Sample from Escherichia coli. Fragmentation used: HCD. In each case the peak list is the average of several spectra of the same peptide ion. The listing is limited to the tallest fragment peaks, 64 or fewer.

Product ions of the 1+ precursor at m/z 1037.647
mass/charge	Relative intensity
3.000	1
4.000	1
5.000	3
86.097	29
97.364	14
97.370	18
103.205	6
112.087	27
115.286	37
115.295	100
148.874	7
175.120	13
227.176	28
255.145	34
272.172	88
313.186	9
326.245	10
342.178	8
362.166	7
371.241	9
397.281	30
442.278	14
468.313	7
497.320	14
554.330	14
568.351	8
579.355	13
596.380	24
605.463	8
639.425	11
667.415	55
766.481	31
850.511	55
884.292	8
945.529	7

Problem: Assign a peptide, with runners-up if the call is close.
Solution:
* LLVAAQAVPR [0.99]

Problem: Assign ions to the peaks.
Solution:
- 272.172: y2
- 667.415: b7
- 766.481: b8
- 397.281: b4
- 86.097: imm L/I
- 227.176: b2
- 112.087: imm R-NH3
- 596.380: b6
- 442.278: y4
- 175.120: y1
- 579.355: b6-NH3
- 639.425: a7
- 326.245: b3
- 371.241: y3
- 342.178: int(AAQA)

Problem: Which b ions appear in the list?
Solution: b2, b3, b4, b6, b7 and b8.

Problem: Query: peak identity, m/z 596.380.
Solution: It is b6 at m/z 596.380: the first 6 residues (LLVAAQ), charge 1+.

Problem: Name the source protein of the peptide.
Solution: Protein HemX (hemX, P09127), residues 287 to 296.